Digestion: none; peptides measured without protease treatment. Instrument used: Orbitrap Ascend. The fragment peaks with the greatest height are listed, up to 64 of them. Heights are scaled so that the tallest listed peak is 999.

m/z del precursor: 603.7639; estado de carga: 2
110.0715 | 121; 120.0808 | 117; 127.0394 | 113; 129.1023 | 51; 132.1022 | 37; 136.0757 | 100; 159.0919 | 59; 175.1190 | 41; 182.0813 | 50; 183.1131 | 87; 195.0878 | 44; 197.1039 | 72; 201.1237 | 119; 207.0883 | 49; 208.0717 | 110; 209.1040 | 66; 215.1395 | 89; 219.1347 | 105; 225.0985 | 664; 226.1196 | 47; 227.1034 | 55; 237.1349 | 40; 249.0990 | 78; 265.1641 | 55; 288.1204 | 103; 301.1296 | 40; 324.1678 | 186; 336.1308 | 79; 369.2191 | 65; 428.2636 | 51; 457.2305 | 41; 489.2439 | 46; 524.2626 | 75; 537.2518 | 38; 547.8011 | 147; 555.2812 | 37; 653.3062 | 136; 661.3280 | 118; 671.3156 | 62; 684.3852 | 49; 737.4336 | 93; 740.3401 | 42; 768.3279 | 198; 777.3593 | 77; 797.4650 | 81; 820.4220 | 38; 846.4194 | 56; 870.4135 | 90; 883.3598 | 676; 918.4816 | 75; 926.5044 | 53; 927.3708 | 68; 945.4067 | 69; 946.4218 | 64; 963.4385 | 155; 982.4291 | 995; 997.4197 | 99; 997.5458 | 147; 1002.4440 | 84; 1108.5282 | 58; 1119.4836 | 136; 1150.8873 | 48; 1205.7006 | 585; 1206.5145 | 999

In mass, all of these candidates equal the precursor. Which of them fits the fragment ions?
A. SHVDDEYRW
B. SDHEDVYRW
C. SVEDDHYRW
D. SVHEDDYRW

Option: A; peptide: SHVDDEYRW. Tally of matched b and y ions: 8 for A, 3 for B, 4 for C and 5 for D.

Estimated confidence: high
Assignments: {"H immonium": 110.07, "Y immonium": 136.08, "W immonium": 159.09, "a2": 197.10, "b2-H2O": 207.09, "b2": 225.10, "internal-HV": 237.13, "b3": 324.17, "y3": 524.26, "y4": 653.31, "y5": 768.33, "y6": 883.36, "y7": 982.43, "y8": 1119.48, "parent": 1206.51}
Likely interfering peptide: LPAELQQPVGR, charge 2, m/z 604.34; its peaks: y1 175.12, y4 428.26, y6 684.39, y7 797.47, y8 926.50, y9 997.55